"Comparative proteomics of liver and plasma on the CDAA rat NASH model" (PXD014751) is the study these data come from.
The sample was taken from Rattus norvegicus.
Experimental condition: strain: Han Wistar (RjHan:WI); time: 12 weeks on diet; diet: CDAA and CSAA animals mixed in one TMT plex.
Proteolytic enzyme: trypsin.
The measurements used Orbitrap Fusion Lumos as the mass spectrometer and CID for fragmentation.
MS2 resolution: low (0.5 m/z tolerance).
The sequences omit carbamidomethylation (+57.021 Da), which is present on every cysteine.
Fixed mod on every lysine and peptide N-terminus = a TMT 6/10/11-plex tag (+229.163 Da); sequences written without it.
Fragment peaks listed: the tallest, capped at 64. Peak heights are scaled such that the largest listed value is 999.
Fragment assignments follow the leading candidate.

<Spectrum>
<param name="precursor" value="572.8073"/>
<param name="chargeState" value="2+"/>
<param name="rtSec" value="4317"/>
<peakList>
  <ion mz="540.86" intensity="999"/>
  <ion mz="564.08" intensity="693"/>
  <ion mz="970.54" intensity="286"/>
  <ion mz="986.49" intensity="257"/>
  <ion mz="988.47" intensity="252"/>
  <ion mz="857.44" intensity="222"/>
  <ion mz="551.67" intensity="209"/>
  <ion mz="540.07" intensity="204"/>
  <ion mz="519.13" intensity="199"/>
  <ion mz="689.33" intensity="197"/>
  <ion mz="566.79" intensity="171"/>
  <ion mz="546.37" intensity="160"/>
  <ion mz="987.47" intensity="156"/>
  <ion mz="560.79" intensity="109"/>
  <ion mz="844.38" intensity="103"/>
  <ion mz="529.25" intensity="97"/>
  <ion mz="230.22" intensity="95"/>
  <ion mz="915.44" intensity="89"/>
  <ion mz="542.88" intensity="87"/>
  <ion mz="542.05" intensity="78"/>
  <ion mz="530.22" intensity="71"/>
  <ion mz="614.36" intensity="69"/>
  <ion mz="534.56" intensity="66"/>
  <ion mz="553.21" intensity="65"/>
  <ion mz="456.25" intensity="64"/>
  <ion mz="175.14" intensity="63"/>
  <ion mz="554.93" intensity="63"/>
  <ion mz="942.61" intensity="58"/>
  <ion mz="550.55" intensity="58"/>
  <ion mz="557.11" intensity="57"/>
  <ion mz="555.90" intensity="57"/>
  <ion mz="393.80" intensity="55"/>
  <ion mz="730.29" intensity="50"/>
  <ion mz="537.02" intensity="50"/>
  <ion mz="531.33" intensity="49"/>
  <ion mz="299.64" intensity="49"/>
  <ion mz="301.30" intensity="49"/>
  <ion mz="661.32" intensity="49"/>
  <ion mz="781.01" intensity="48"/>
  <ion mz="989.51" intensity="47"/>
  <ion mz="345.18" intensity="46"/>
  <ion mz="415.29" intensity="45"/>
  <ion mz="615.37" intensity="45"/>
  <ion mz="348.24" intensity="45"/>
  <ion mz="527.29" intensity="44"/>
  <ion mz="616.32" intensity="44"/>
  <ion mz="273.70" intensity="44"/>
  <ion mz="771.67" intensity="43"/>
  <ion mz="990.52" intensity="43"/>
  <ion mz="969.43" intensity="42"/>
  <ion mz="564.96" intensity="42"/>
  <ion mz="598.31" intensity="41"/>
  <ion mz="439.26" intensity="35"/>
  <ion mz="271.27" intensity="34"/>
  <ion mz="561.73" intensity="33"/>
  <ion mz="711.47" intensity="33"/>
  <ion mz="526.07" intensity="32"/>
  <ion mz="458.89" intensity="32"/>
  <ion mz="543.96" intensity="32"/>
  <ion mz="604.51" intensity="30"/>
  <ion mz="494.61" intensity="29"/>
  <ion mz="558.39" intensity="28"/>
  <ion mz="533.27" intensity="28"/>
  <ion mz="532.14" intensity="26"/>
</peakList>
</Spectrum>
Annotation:
175.14 y1
301.30 b1
415.29 b2
439.26 y4-NH3
456.25 y4
529.25 b3
564.08 p-H2O²⁺
598.31 y5-H2O
661.32 a4
689.33 b4
730.29 y6
844.38 y7
857.44 b6
970.54 b7
Leading candidate: ANNCPALR
Estimated confidence: 99%
Mods: only the fixed ones
Calculated mass: 1143.6022 Da
Mass error: -1.9 ppm
Share of listed intensity explained: 30%
Observed mass: 1143.600 Da